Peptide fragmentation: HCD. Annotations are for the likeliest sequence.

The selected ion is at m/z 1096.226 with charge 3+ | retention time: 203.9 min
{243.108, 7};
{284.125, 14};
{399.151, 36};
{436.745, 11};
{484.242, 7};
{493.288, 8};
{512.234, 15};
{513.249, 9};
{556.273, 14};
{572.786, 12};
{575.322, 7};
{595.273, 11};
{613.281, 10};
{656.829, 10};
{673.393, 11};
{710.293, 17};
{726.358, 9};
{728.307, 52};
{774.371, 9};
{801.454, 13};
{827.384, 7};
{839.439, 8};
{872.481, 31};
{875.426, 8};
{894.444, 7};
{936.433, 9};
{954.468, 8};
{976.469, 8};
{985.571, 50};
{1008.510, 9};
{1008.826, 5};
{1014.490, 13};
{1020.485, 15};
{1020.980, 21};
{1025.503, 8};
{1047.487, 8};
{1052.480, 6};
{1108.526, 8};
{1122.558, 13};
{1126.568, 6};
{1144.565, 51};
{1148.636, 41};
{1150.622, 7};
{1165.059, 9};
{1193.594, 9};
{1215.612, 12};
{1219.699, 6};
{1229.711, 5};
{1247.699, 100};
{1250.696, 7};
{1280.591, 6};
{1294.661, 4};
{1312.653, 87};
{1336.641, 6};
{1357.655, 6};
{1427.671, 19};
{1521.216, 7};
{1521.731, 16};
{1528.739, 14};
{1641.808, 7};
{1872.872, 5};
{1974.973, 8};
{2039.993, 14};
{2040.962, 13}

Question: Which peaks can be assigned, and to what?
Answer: {"y5": 556.273, "y7": 774.371, "y8": 875.426, "y9": 976.469, "y11": 1144.565, "y11²⁺": 572.786, "y12": 1215.612, "y13": 1312.653, "y13²⁺": 656.829, "y14": 1427.671, "y15": 1528.739, "y16": 1641.808, "y18²⁺": 936.433, "y20": 2039.993, "y20²⁺": 1020.485, "b7": 673.393, "b8": 801.454, "b9": 872.481, "b9²⁺": 436.745, "b10": 985.571, "b10²⁺": 493.288, "b11": 1148.636, "b12": 1247.699, "b19": 1974.973, "y11-H2O": 1126.568, "y13-H2O": 1294.661, "b12-H2O": 1229.711, "b27-NH3²⁺": 1357.655, "a12": 1219.699, "internal PAD": 284.125, "internal PADD": 399.151, "internal PADDL": 512.234, "internal PADDLT": 613.281, "y20²⁺ isotope": 1020.980}

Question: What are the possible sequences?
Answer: KGSITSVQAIYVPADDLTDPAPATTFAHLDAT - 99%

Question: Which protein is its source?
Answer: ATP synthase F(1) complex subunit beta, mitochondrial (ATP5F1B, P06576), residues 351 to 382.

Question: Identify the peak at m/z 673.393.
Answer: That peak, m/z 673.393, is b7: the first 7 residues (KGSITSV), charge 1+.